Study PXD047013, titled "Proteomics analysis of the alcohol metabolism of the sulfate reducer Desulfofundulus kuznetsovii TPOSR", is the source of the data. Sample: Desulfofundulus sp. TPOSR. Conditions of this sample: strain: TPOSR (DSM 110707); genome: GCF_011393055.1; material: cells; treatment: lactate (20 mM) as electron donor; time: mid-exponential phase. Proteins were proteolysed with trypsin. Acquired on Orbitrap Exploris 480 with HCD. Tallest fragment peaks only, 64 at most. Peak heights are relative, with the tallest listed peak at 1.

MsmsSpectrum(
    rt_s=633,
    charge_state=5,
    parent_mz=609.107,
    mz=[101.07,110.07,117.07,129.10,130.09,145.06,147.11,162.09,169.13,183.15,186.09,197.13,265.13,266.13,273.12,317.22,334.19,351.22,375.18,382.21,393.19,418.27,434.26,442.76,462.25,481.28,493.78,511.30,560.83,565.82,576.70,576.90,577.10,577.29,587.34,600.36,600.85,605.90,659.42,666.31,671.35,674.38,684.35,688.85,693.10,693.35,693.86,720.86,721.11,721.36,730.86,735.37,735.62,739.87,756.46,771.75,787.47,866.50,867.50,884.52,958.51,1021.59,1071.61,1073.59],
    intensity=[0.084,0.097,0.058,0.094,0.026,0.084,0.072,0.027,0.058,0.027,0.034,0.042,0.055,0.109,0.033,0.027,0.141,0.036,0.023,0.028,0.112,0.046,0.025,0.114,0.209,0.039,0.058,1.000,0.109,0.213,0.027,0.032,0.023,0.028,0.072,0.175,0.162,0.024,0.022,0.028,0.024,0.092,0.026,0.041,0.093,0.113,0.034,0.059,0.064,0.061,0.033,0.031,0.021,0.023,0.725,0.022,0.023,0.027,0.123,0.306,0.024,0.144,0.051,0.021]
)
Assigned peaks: y1 = 147.11; y5 = 587.34; y6 = 674.38; y7 = 787.47; y8 = 884.52; y8²⁺ = 442.76; y11²⁺ = 600.85; b2 = 145.06; b3 = 273.12; y1-H2O = 129.10; y1-NH3 = 130.09; y8-H2O = 866.50; a2 = 117.07; imm Q = 101.07; imm H = 110.07
Ranking:
* SGQSNQEHTDGKAGSKNDKSTPISPETLK [very likely, 90%]
Elemental formula: C124H205N39O50 | Matched intensity: 23% | Bond coverage: 8 of 28 | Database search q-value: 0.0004 | Neutral mass: 3040.499 Da